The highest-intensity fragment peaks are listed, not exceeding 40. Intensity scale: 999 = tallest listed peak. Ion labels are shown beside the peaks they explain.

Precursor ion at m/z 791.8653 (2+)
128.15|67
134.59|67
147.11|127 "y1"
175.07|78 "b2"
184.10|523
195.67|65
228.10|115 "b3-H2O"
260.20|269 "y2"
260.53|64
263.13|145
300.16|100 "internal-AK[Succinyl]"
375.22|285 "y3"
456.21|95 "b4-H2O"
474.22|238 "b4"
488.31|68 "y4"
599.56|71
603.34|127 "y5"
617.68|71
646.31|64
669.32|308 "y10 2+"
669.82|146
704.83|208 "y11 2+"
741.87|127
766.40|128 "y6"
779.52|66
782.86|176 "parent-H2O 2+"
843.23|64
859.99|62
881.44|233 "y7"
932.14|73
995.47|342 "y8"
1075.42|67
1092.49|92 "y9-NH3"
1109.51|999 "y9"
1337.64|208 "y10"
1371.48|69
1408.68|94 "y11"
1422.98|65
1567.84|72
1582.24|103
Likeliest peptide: SSAK[Succinyl]NNDYDLDLK (99%)
Modifications: succinylation on K4
Monoisotopic mass: 1581.7158 Da
Precursor error: +0.1 ppm
Matched intensity: 68%
Protein: External NADH-ubiquinone oxidoreductase 1, mitochondrial (NDE1, P40215)
Residues: 202-214
Protein's organism: Saccharomyces cerevisiae
Residues the ladder does not order: none

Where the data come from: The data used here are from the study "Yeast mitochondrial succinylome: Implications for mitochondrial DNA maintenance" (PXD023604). The sample was prepared from Saccharomyces cerevisiae. Conditions of this sample: material: mitochondria (mitoplasts); genotype: wild type; extract: anti-succinyllysine enrichment. The proteins had been digested by trypsin. Peptides were fragmented with HCD and the spectra were recorded on LTQ Orbitrap Elite.